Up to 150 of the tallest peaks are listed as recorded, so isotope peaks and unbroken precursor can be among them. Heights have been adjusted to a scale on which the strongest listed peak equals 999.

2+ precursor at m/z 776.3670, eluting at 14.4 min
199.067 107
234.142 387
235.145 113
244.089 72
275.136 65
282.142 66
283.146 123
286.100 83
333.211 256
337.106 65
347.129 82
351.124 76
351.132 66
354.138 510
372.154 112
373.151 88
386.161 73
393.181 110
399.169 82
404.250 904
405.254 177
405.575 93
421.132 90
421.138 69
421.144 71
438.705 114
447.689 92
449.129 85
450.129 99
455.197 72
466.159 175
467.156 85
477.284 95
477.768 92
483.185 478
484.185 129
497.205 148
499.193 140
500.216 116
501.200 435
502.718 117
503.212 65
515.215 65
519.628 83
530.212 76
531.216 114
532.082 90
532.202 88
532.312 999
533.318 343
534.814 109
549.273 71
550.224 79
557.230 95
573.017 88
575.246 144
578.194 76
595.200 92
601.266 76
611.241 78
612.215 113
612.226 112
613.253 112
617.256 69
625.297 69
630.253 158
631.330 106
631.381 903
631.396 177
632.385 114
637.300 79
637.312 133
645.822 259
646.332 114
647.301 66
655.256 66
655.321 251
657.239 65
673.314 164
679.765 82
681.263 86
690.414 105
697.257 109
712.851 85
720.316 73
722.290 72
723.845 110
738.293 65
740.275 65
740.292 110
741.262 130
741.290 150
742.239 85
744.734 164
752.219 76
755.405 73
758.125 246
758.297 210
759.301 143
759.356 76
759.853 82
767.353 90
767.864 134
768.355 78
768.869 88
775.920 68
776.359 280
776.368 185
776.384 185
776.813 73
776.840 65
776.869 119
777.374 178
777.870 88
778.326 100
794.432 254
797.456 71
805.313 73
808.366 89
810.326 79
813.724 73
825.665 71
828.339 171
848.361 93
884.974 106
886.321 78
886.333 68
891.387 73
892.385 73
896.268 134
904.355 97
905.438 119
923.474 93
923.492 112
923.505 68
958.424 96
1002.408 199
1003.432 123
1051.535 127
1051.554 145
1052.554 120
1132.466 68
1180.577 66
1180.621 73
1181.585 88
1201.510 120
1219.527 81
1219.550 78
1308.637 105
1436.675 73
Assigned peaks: 234.142: y2 | 333.211: y3 | 404.250: y4 | 532.312: y5 | 631.381: y6 | 794.432: y7 | 923.492: y8 | 1051.535: y9 | 1180.577: y10 | 1308.637: y11 | 244.089: b2 | 372.154: b3 | 501.200: b4 | 758.297: b6 | 1219.527: b10 | 723.845: b12++ | 645.822: y11-H2O++ | 354.138: b3-H2O | 483.185: b4-H2O | 611.241: b5-H2O | 612.226: b5-NH3 | 740.292: b6-H2O | 741.262: b6-NH3 | 1002.408: b8-H2O | 1201.510: b10-H2O | 767.353: prec-H2O++ | 767.864: prec-NH3++ | 776.368: prec++ | 235.145: y2 iso1 | 405.254: y4 iso1 | 484.185: b4-H2O iso1 | 533.318: y5 iso1 | 632.385: y6 iso1 | 759.301: b6 iso1 | 1181.585: y10 iso1
Candidates:
1. ENQEQEYVQAVKS - confident
Mods: none
Calculated mass: 1550.7213 Da
Precursor mass error: -1.2 ppm
Backbone bonds with an ion: 11 of 12
Protein: Annexin A1 (Anxa1, P10107)
Protein positions: 15-27
Residues the ladder does not order: E1-N2

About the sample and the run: organism=Mus musculus. The peptides under study were measured in the absence of a protease digestion step. Measured on timsTOF HT.